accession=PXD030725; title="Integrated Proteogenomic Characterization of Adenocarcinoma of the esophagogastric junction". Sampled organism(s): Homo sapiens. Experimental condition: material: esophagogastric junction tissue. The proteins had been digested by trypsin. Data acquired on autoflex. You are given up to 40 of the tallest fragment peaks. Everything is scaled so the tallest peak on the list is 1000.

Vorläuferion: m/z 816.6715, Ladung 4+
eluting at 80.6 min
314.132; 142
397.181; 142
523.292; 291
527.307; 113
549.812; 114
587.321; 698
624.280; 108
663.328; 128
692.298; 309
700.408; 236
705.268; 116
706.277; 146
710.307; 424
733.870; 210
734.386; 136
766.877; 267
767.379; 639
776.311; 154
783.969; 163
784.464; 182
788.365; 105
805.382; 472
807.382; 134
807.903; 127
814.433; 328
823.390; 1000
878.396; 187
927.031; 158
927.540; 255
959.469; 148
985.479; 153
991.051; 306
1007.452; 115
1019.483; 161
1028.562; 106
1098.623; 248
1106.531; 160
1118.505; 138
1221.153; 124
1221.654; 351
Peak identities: 587.321 = y7; 700.408 = y8 +I; 1098.623 = y12; 549.812 = y12^2+; 783.969 = y16^2+; 991.051 = y20^2+; 1221.153 = y24^2+; 814.433 = y24^3+; 397.181 = b4; 710.307 = b7 +PES; 823.390 = b8 +I; 1019.483 = b19^2+; 692.298 = b7-H2O; 805.382 = b8-H2O; 1118.505 = b11-H2O; 314.132 = internal PES; 705.268 = internal PDTFED; 784.464 = y16^2+ 13C; 1221.654 = y24^2+ 13C
Candidate: THSAPESIPDTFEDAVNILKPSTIIGVAGAGR
Estimated confidence: 90%
Formula: C143H231N39O48; Error: -8.1 ppm; Cleavages seen: 9 of 31; Source protein: NAD-dependent malic enzyme, mitochondrial (ME2, P23368); Protein positions: 366-397; Species: Homo sapiens; Measured neutral mass: 3262.657 Da; Specificity: one end was not made by the enzyme